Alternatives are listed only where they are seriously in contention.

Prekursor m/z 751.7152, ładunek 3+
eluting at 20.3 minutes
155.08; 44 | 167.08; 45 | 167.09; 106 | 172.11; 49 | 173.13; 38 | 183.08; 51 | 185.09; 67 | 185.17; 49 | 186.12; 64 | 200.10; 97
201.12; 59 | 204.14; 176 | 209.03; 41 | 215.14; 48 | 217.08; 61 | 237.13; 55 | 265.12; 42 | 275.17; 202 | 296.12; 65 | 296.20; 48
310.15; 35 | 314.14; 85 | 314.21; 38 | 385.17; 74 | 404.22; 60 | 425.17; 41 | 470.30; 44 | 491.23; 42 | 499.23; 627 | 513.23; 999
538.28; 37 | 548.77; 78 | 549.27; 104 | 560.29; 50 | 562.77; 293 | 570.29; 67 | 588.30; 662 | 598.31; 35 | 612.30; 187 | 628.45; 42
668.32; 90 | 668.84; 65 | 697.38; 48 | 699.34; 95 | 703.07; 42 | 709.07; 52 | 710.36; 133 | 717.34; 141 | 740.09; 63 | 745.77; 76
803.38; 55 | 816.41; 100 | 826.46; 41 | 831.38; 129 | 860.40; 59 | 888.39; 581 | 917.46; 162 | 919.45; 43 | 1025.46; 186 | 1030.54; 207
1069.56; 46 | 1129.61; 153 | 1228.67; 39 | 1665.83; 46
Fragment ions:
y2+ 204.14
y3+ 275.17
y4+ 404.22
y6+ 588.30
y7+ 717.34
y8+ 816.41
y9+ 917.46
y10+ 1030.54
y11+ 1129.61
y12+ 1228.67
b7+ 668.32
b8+ 831.38
b9+ 888.39
b10+ 1025.46
b10++ 513.23
b11++ 562.77
b12++ 612.30
b13++ 668.84
b16+ 1665.83
y2-H2O+ 186.12
y5-H2O++ 237.13
y6-H2O+ 570.29
y7-H2O+ 699.34
b14-H2O++ 710.36
a2+ 185.09
a8+ 803.38
a9+ 860.40
int. TV-CO 173.13
int. TV 201.12
int. LT 215.14
int. SE 217.08
int. EPS-H2O 296.12
int. VLT-H2O 296.20
int. EPS 314.14
int. VLT 314.21
int. PSEA 385.17
Proposed sequence: (-17.03)-QTGGRGQYGHVVLTVEPSEAGK - 99%
Molecular formula: C97H153N29O33 | Theoretical neutral mass: 2252.1186 Da | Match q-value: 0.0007 | Source protein: Elongation factor G (fusA, A0A0K2G9I2) | Position in protein: 499-520 | Order taken from the database: Q1-Q7, P17-S18, G21-K22

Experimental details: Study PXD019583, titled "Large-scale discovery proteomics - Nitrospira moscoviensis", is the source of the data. Sample source (organism): Nitrospira moscoviensis. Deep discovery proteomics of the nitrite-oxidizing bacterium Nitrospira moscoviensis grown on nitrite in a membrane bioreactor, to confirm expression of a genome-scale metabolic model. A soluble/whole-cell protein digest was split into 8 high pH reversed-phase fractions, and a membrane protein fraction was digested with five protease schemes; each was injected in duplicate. Sample conditions: strain: M-1; genome: NZ_CP011801.1; material: cells; medium: NOB mineral salts medium with nitrite; setting: membrane bioreactor, steady state; extract: membrane protein fraction (DDM solubilised). enzyme=trypsin. Mass spectrometer used: Q Exactive.